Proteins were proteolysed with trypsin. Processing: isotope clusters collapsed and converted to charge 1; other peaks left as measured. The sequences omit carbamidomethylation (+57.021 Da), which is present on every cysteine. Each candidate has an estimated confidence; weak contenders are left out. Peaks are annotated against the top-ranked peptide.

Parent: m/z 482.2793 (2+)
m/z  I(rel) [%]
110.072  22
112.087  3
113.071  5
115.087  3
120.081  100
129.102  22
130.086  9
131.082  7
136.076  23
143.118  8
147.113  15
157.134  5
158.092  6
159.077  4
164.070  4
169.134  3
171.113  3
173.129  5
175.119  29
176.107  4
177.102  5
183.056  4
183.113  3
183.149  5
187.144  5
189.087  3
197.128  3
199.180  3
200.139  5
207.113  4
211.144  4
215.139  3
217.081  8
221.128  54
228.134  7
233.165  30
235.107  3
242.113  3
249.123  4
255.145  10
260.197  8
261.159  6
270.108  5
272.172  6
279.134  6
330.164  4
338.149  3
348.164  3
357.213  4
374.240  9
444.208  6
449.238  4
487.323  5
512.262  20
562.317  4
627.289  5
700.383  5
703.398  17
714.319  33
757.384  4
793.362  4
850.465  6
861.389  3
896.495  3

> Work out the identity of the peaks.
| m/z | ion |
|---|---|
| 147.113 | y1 |
| 260.197 | y2 |
| 374.240 | y3 |
| 487.323 | y4 |
| 703.398 | y6 |
| 850.465 | y7 |
| 261.159 | b2 |
| 129.102 | y1-H2O |
| 130.086 | y1-NH3 |
| 357.213 | y3-NH3 |
| 233.165 | a2 |
| 330.164 | int SEI |
| 444.208 | int SEIN |
| 120.081 | imm(F) |

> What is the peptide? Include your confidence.
LFSEINLK (prob. 0.85) or LFSELNLK (prob. 0.15)
Mass alone cannot separate the I and L versions.

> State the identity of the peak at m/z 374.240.
mz=374.240; ion=y3; description=the last 3 residues (NLK), charge 1+